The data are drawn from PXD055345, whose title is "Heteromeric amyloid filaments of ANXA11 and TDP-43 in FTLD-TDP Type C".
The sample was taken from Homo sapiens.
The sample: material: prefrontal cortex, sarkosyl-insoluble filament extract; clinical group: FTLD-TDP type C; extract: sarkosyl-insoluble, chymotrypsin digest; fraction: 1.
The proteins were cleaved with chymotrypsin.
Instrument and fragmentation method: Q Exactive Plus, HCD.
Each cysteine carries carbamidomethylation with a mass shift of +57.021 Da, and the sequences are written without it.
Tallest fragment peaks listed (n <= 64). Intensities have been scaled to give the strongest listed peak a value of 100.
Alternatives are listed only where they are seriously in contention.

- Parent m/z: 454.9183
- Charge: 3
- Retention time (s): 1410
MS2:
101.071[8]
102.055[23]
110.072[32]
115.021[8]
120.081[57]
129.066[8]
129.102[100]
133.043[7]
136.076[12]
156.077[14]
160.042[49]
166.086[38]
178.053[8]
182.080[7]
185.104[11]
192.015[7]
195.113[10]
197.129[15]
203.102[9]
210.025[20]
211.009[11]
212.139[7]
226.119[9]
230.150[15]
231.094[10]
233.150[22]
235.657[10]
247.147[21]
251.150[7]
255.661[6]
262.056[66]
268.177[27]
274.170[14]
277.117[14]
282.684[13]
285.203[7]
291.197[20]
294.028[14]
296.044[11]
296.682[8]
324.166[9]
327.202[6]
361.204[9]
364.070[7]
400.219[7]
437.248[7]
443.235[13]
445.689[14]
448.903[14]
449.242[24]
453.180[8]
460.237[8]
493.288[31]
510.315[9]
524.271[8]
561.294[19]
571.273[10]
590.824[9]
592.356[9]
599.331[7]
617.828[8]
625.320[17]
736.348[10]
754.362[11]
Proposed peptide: KRPQVETKTEF [near certain]
Calculated monoisotopic mass: 1361.7303 Da
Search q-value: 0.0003
Protein match: Raftlin-2 (RFTN2, Q52LD8)
Location: 24-34
Stretches of unproven order: P3-Q4, K8-E10
Interpreted peaks: {"Imm-Q": 101.071, "Imm-E": 102.055, "Imm-F": 120.081, "y1": 166.086, "b4-NH3^2": 247.147, "b4^2": 255.661, "b2-NH3": 268.177, "y2-H2O": 277.117, "b2": 285.203, "b5-NH3^2": 296.682, "b6-NH3^2": 361.204, "precursor-NH3^3": 449.242, "int. ETKT": 460.237, "b4-NH3": 493.288, "b4": 510.315, "y4": 524.271, "b10-NH3^2": 590.824, "b5-NH3": 592.356, "b10^2": 599.331, "y10^2": 617.828, "y5": 625.320, "y6-H2O": 736.348, "y6": 754.362}